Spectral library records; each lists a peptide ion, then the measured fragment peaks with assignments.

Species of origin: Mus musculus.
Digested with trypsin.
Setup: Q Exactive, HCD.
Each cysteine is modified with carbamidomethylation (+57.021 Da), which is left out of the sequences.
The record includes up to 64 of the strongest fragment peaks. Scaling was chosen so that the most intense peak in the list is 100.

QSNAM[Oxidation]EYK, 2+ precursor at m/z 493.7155
860.393, 16.47
800.426, 38.55
731.350, 15.49
723.315, 10.77
703.372, 5.55
688.362, 2.42
657.288, 2.97 (y5)
626.321, 2.52
625.262, 2.35
602.310, 8.36
586.257, 2.74 (y4)
503.293, 2.83
486.235, 12.62
485.750, 4.63
485.216, 5.70
484.704, 11.77 (precursor-H2O(2+))
472.191, 3.15
462.249, 12.04
452.708, 7.92
442.277, 5.78
439.218, 2.23 (y3)
421.210, 2.46 (y3-H2O)
406.718, 2.43
401.215, 2.94
400.721, 2.99
394.682, 6.15
384.151, 2.90 (b4-NH3)
363.198, 2.97
313.114, 4.18 (b3-NH3)
310.177, 8.82 (y2)
260.162, 2.56
258.145, 3.15
244.165, 3.53
240.135, 5.90
235.144, 14.97
235.074, 2.95
216.097, 2.34 (b2)
199.072, 2.45 (b2-NH3)
186.124, 5.21
175.119, 14.10
171.077, 4.73
169.097, 2.91
158.093, 3.44
147.113, 13.88 (y1)
141.102, 29.08
136.076, 23.99 (Y immonium)
130.086, 8.02 (y1-NH3)
129.102, 32.03 (y1-H2O)
120.081, 2.49
112.087, 2.93
110.072, 7.45
104.053, 4.79 (M immonium)
102.056, 2.47 (E immonium)
101.108, 2.55 (K immonium)
101.071, 7.90 (a1)
96.081, 3.74
91.782, 6.10
87.056, 3.79 (N immonium)
86.097, 5.92
84.081, 100.00 (K-NH3 immonium)
84.076, 3.52
84.045, 9.75 (E-H2O immonium)
72.082, 4.25
70.066, 14.15
Conf.: near certain, 99%